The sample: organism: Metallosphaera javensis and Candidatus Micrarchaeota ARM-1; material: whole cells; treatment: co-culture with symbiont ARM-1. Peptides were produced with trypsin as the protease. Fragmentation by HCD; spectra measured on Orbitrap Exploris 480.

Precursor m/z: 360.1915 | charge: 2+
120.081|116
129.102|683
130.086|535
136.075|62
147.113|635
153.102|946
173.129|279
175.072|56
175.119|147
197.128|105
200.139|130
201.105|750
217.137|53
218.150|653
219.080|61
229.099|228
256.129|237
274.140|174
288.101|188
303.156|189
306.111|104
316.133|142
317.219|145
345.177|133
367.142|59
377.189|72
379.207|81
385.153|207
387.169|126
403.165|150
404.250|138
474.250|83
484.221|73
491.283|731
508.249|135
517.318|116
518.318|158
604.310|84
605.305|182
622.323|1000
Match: PMSSVAK, firm
Modified residues: none
Calculated mass: 718.3684 Da
Precursor mass error: +0.1 ppm
Explained intensity: 71%
Neutral mass: 718.368 Da
Peptide ends: one end was not made by the enzyme
Order taken from the database: none
Fragment ions: y1-H2O 129.102; y1-NH3 130.086; y1 147.113; SS internal 175.072; y2-H2O 200.139; a2 201.105; y2 218.150; MS internal 219.080; b2 229.099; SSV-H2O internal 256.129; SSV internal 274.140; MSS-H2O internal 288.101; MSS internal 306.111; b3 316.133; y3 317.219; SSVA internal 345.177; b4-H2O 385.153; b4 403.165; y4 404.250; b5-H2O 484.221; y5 491.283; y6-H2O 604.310; y6 622.323